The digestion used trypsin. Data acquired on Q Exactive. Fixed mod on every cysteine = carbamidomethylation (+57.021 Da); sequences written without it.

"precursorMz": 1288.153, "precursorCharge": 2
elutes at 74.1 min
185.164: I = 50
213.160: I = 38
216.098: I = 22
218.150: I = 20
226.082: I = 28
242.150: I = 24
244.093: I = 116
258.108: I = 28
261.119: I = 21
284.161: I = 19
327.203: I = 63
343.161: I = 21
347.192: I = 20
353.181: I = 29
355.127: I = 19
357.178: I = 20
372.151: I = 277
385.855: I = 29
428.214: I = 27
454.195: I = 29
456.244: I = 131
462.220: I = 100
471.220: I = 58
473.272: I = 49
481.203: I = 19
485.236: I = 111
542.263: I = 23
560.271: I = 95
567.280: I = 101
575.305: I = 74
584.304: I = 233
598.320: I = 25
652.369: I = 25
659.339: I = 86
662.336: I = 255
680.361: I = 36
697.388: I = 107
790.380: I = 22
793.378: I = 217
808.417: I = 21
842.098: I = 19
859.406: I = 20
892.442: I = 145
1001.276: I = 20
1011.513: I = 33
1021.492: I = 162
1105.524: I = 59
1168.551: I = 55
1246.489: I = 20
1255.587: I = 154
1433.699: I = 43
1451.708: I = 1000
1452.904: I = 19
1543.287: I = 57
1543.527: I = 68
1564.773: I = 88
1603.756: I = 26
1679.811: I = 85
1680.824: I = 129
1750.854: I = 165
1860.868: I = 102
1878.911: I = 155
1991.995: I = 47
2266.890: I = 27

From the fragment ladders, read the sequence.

Precursor m/z = 1288.153, charge = 2+, neutral mass = 2574.291 Da.

Series: y; read from: C-terminus; start: water plus a proton (19.018):
y2 218.150: +199.132 = a mass that would fit A + K
y3 347.192: +129.042 = E
y4 462.220: +115.028 = D
y5 575.305: +113.085 = L/I
y6 662.336: +87.031 = S
y7 793.378: +131.042 = M
y8 892.442: +99.064 = V
y9 1021.492: +129.050 = E
y10 1168.551: +147.059 = F
y11 1255.587: +87.036 = S
y13 1451.708: +196.121 = a mass that would fit P + V
y15 1679.811: +228.103 = a mass that would fit D + L/I, or E + V, or M + P, or N + N
y16 1750.854: +71.043 = A
y17 1878.911: +128.057 = Q
y18 1991.995: +113.084 = L/I
From the end of the y ladder to the whole peptide (MH+): 583.30 = a gap, not read here

With a proton (1.007) as the starting point, the b ladder from the N-terminus reads:
b2 213.160: +212.153 = a mass that would fit L/I + V
b3 327.203: +114.043 = N
b4 456.244: +129.041 = E
b5 584.304: +128.060 = Q
b6 697.388: +113.084 = L/I
b ion 1011.513: +314.125 = a mass that would fit Q + W

Given the precursor mass, the b ion at 1011.513 and the y ion at 1679.811 break bonds that are 115.02 apart: D
Given the precursor mass, the b ion at 1011.513 and the y ion at 1451.708 break bonds that are 113.09 apart: L/I

Reading, N- to C-terminus: [212.153 Da]NEQLQADL[196.121 Da]SFEVMSLDE[199.132 Da] (unresolved stretches are given as masses). I and L are not distinguished.

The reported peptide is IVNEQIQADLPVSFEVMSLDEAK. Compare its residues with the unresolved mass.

- IV: calculated 212.152, observed 212.153
- PV: calculated 196.121, observed 196.121
- AK: calculated 199.132, observed 199.132
The whole peptide comes to 2574.289 Da, against 2574.291 measured.

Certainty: almost certain, 99%
Identified fragments:
- 1451.708: y13
- 372.151: NEQ internal
- 662.336: y6
- 584.304: b5
- 793.378: y7
- 1750.854: y16
- 1021.492: y9
- 1878.911: y17
- 1255.587: y11
- 892.442: y8
- 456.244: b4
- 1680.824: y15+i
- 244.093: NE internal
- 485.236: NEQI internal
- 697.388: b6
- 567.280: b5-NH3
- 462.220: y4
- 560.271: PVSFE internal
- 659.339: PVSFEV internal
- 1679.811: y15
- 575.305: y5
- 327.203: b3
- 471.220: VNEQ internal
- 1168.551: y10
- 185.164: a2
- 1991.995: y18
- 1433.699: y13-H2O
- 213.160: b2
- 680.361: b6-NH3
- 1011.513: b9
- 258.108: EQ internal
- 226.082: NE-H2O internal
- 428.214: IQAD internal
- 242.150: QI internal
- 216.098: NE-CO internal
- 808.417: b7-NH3
- 343.161: VNE internal
- 218.150: y2
- 347.192: y3
- 284.161: PVS internal